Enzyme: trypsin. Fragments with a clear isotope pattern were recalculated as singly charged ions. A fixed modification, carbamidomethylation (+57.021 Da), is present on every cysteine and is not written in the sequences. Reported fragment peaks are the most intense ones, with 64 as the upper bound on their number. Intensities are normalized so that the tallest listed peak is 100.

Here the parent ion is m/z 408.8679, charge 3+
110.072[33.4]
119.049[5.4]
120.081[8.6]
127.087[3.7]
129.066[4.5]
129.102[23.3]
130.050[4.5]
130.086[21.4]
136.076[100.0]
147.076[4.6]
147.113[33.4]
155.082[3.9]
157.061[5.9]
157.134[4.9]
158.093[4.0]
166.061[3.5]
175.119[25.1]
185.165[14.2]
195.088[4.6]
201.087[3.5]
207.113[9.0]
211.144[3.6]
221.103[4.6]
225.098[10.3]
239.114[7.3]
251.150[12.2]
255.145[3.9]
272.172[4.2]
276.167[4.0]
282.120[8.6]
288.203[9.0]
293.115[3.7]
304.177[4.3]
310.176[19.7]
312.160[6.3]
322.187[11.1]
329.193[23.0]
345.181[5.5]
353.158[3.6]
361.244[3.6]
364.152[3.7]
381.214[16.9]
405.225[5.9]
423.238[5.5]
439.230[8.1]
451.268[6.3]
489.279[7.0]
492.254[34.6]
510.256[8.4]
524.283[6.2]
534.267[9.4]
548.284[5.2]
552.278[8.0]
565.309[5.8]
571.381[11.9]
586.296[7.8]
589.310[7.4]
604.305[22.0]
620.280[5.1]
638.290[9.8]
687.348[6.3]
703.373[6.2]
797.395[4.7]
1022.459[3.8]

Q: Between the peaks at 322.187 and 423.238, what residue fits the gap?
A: The gap amounts to 101.051; the matching residue is threonine (T) at residue mass 101.048.

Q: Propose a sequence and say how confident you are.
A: ALHTEYEAYK
Est. probability: 0.99
Not ruled out: none

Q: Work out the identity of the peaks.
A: {"136.076": "imm(Y)", "110.072": "imm(H)", "147.113": "y1", "129.102": "y1-H2O", "130.086": "y1-NH3", "310.176": "y2", "381.214": "y3", "251.150": "int LH", "322.187": "b3", "534.267": "b5-H2O", "510.256": "y4", "552.278": "b5", "239.114": "int HT", "524.283": "a5", "405.225": "b4-H2O", "423.238": "b4", "157.134": "a2", "147.076": "y2-NH3(2+)", "221.103": "int HT-H2O", "304.177": "b3-H2O", "1022.459": "y8-H2O", "293.115": "int EY", "364.152": "int YEA", "201.087": "int EA"}

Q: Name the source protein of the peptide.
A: Nucleoprotein TPR (LOC118272707, A0A9R0D9F8, Spodoptera frugiperda), residues 993 to 1002; number of other genes with the same peptide: 1.

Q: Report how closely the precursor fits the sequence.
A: The theoretical m/z is 408.8680, which gives an error of -0.3 ppm.

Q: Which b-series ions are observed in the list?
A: b3, b4 and b5.

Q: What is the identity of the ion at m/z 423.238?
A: m/z 423.238, ion b4, the first 4 residues (ALHT), charge 1+.